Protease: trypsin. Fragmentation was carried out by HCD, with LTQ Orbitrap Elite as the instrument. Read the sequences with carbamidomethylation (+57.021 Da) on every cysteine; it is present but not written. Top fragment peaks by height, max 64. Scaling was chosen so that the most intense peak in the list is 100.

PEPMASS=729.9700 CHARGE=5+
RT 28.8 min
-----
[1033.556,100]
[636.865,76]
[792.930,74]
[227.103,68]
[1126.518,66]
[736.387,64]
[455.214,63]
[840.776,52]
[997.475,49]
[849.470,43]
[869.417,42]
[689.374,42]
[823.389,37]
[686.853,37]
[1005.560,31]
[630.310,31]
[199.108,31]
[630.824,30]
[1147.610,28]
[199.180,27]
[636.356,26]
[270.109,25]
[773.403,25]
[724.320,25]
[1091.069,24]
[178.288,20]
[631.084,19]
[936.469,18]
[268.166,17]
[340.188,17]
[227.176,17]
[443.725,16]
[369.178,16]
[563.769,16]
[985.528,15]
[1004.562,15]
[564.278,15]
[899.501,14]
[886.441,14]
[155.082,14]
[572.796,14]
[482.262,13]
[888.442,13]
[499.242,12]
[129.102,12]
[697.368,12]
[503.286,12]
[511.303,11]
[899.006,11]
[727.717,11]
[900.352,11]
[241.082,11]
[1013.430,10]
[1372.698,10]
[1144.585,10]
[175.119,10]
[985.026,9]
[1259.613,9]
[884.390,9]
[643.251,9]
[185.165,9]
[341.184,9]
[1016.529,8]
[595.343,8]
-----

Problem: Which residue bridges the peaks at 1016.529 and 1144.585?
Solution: For a gap of 128.056, the match is glutamine (Q), with residue mass 128.059.

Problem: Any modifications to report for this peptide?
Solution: No modification to report.

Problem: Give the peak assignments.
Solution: y(1) +R (175.12), y(6) (773.40), y(8) +KD (1016.53), y(9) +Q (1144.59), y(9)(2+) (572.80), y(10) +D (1259.61), y(10)(2+) (630.31), y(11) +L (1372.70), y(11)(2+) (686.85), y(12)(2+) +V (736.39), y(13)(2+) +I (792.93), y(14)(2+) +I (849.47), y(15)(2+) +V (899.01), y(17)(2+) +GD (985.03), y(18)(2+) +P (1033.56), y(18)(3+) (689.37), y(19)(2+) +D (1091.07), y(19)(3+) (727.72), y(20)(2+) +L (1147.61), y(22)(3+) +PE (840.78), b(2) +IL (227.18), b(4) +FH (511.30), b(6) +GE (697.37), b(8) +GD (869.42), b(9) +Q (997.48), b(9)(2+) (499.24), b(10) +E (1126.52), y(9)-NH3(2+) (564.28), a(2) (199.18), PG internal (155.08), EP-CO internal (199.11), EP internal (227.10), DPG internal (270.11), PEL internal (340.19), PGDV internal (369.18), PELD internal (455.21), PGDVI internal (482.26), PGDVII internal (595.34), y(15)(2+) M+1 (899.50), y(17)(2+) M+1 (985.53)

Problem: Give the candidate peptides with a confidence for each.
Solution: ILFHGEGDQEPELDPGDVIIVLDQKDHSVFQR
Confidence: 0.99
Next best: none

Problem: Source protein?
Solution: DnaJ homolog subfamily A member 4 (Dnaja4, Q9JMC3), residues 223 to 254.

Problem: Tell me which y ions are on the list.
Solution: y1, y6, y8, y9, y10, y11, y12, y13, y14, y15, y17, y18, y19, y20 and y22.

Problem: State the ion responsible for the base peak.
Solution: For m/z 1033.556, the assignment is y(18)(2+): the last 18 residues (PGDVIIVLDQKDHSVFQR), charge 2+.

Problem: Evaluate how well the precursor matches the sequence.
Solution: Computed m/z 729.9695, giving +0.7 ppm error.